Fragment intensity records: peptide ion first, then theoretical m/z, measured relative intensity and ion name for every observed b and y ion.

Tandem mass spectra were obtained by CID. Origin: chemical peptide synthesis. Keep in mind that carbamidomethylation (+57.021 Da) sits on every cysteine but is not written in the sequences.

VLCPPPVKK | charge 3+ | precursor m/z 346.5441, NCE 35
147.113	20	y1+
213.160	120	b2+
284.694	20	y5++
333.221	150	y6++
373.190	40	b3+
374.276	20	y3+
413.236	999	y7++
446.260	20	b8++
470.243	100	b4+
471.329	30	y4+
568.382	20	y5+
665.434	20	y6+

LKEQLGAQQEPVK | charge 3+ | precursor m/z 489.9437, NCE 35
371.229	60	b3+
472.277	20	y4+
549.301	160	y10++
600.335	10	y5+
612.372	20	b5+
613.822	999	y11++
669.393	80	b6+
677.870	250	y12++
728.394	10	y6+

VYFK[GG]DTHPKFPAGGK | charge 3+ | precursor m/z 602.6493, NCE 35
263.139	100	b2+
401.235	120	y8++
410.207	20	b3+
429.246	30	y5+
469.764	50	y9++
503.243	40	b7++
520.288	320	y10++
551.769	20	b8++
576.314	60	y6+
577.801	120	y11++
615.817	30	b9++
652.345	30	b4+
689.351	20	b10++
698.870	200	y12++
704.409	10	y7+
737.878	10	b11++
767.372	160	b5+
772.404	929	y13++
773.396	999	b12++
801.462	170	y8+
830.418	30	b14++
853.936	220	y14++
1005.479	50	b7+
1039.568	20	y10+

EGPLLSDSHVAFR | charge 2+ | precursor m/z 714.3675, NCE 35
284.124	10	b3+
322.187	130	y2+
358.696	20	y6++
393.224	180	y3+
397.208	40	b4+
416.209	10	y7++
459.725	10	y8++
492.293	200	y4+
510.292	120	b5+
516.267	100	y9++
553.777	10	b11++
572.809	20	y10++
597.324	30	b6+
621.336	310	y11++
627.312	20	b12++
629.352	120	y5+
649.846	150	y12++
799.383	20	b8+
831.411	180	y7+
918.443	999	y8+
936.442	40	b9+
1031.527	230	y9+
1035.510	110	b10+
1106.548	40	b11+
1144.611	20	y10+
1253.616	50	b12+

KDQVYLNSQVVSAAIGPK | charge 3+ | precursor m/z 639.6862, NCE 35
243.158	10	y5++
244.166	70	y2+
301.187	180	y3+
372.188	80	b3+
374.205	20	b6++
414.271	160	y4+
421.261	70	y9++
431.227	10	b7++
471.256	120	b4+
474.743	60	b8++
485.308	130	y5+
528.806	90	y11++
538.772	270	b9++
556.345	250	y6+
585.828	90	y12++
588.306	999	b10++
634.320	70	b5+
643.377	50	y7+
681.357	240	b12++
716.875	100	b13++
723.901	150	y14++
742.446	909	y8+
747.404	130	b6+
752.394	240	b14++
773.435	80	y15++
808.936	290	b15++
837.465	160	y16++
841.514	280	y9+
861.446	110	b7+
885.973	40	b17++
894.978	50	y17++
948.479	30	b8+
969.573	30	y10+
1056.605	20	y11+
1076.537	80	b9+
1175.605	40	b10+

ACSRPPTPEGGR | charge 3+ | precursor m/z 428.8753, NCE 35
232.140	190	y2+
258.132	250	y5++
289.162	30	y3+
319.107	10	b3+
385.684	200	b7++
405.709	170	y8++
418.204	30	y4+
475.208	20	b4+
483.759	50	y9++
498.732	10	b9++
515.257	190	y5+
527.243	999	b10++
607.291	50	y11++
770.361	70	b7+

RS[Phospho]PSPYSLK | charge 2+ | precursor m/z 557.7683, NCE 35
260.197	90	y2+
324.107	719	b2+
347.229	160	y3+
428.173	50	b7++
479.718	50	y8++
484.716	10	b8++
510.292	100	y4+
605.244	30	b5+
607.345	240	y5+
694.377	10	y6+
768.308	170	b6+
791.430	999	y7+
855.340	40	b7+
958.428	20	y8+
968.424	90	b8+

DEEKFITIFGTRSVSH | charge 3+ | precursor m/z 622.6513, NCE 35
243.109	85	y2+
245.077	170	b2+
372.193	21	y7++
374.119	85	b3+
429.209	42	y4+
432.211	42	b7++
445.728	213	y8++
488.753	21	b8++
502.214	191	b4+
552.793	404	y10++
562.287	21	b9++
585.310	128	y5+
590.798	42	b10++
609.336	319	y11++
649.283	170	b5+
682.870	999	y12++
686.358	85	y6+
719.372	106	b12++
743.379	468	y7+
746.917	489	y13++
762.367	149	b6+
811.438	319	y14++
812.422	319	b14++
855.938	595	b15++
863.415	191	b7+
890.448	383	y8+
976.499	128	b8+
1003.532	64	y9+
1104.580	64	y10+
1123.567	64	b9+

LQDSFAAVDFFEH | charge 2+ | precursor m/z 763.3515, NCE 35
242.150	90	b2+
285.119	30	y2+
357.177	110	b3+
432.188	140	y3+
432.698	40	y7++
444.209	70	b4+
468.217	10	y8++
541.751	40	y9++
579.256	250	y4+
585.267	70	y10++
591.277	250	b5+
642.780	60	y11++
662.314	589	b6+
694.283	999	y5+
706.810	260	y12++
733.352	260	b7+
793.352	589	y6+
832.420	310	b8+
864.389	719	y7+
935.426	829	y8+
947.447	140	b9+
1082.494	270	y9+
1094.515	100	b10+
1169.526	220	y10+
1241.584	20	b11+
1284.553	749	y11+
1370.626	50	b12+

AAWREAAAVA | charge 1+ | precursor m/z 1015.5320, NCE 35
329.161	40	b3+
485.262	180	b4+
531.277	10	y6+
614.305	180	b5+
685.342	80	b6+
687.378	120	y7+
756.379	160	b7+
827.416	629	b8+
873.458	210	y8+
926.484	889	b9+
944.495	999	y9+

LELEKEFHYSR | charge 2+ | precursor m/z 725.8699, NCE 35
243.134	140	b2+
262.151	60	y2+
355.174	40	y5++
356.218	90	b3+
371.703	50	b6++
419.696	20	y6++
425.214	230	y3+
445.237	100	b7++
483.743	230	y7++
485.261	190	b4+
513.766	30	b8++
548.265	270	y8++
562.273	220	y4+
595.298	240	b9++
604.807	609	y9++
613.356	140	b5+
638.814	80	b10++
669.328	190	y10++
709.342	999	y5+
742.398	60	b6+
838.384	490	y6+
889.467	80	b7+
966.479	370	y7+
1026.526	80	b8+
1095.522	100	y8+
1189.589	80	b9+
1208.606	80	y9+
1276.621	30	b10+

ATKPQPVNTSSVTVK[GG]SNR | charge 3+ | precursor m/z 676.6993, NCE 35
199.624	30	b4++
289.162	60	y2+
301.187	70	b3+
309.670	50	y4++
312.179	30	b6++
359.204	110	y5++
361.713	30	b7++
376.194	310	y3+
398.240	30	b4+
409.728	240	y6++
418.735	40	b8++
459.262	130	y7++
469.259	60	b9++
502.778	130	y8++
512.775	90	b10++
526.298	220	b5+
546.294	140	y9++
556.291	140	b11++
596.818	360	y10++
605.825	250	b12++
618.332	619	y4+
623.351	250	b6+
656.349	330	b13++
703.373	150	y12++
705.883	110	b14++
717.400	420	y5+
722.420	150	b7+
751.900	250	y13++
815.929	50	y14++
818.448	999	y6+
826.952	190	b15++
836.462	330	b8+
864.455	659	y15++
870.468	90	b16++
917.516	250	y7+
927.489	90	b17++
928.503	40	y16++
937.510	80	b9+
979.027	30	y17++
1004.548	250	y8+
1024.542	70	b10+
1091.580	80	y9+
1111.574	50	b11+
1192.628	40	y10+
1210.643	90	b12+
1306.671	10	y11+
1311.690	40	b13+
1410.759	10	b14+